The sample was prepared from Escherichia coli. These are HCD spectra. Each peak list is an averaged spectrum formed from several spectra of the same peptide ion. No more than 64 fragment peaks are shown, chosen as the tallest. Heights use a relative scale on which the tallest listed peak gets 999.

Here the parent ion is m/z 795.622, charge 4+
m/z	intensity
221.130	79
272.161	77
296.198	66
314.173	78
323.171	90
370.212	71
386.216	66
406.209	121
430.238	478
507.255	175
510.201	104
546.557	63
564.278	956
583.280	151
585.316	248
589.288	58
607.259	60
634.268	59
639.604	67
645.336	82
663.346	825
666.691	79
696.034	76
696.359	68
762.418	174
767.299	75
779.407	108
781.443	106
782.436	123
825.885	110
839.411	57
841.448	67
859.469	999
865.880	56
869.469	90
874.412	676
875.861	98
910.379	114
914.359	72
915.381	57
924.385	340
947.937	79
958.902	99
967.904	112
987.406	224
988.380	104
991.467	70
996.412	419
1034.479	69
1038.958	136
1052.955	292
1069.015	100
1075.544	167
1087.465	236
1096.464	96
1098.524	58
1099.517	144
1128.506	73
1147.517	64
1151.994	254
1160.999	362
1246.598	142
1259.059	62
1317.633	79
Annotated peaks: 589.288: y4, 1034.479: y8, 825.885: y13^2, 874.412: y14^2 +P, 583.280: y14^3, 947.937: y15^2 +F, 991.467: y16^2 +S, 370.212: b4, 779.407: b8-18
Proposed peptide: LANALQN[+0.9840]AGESQSFPPYNIEKSDDNHYR (confidence 0.80); LAN[+0.9840]ALQNAGESQSFPPYNIEKSDDNHYR (confidence 0.05)
Protein match: Small heat shock protein IbpB (ibpB, P0C058)
Protein positions: 19-46
Organism: Escherichia coli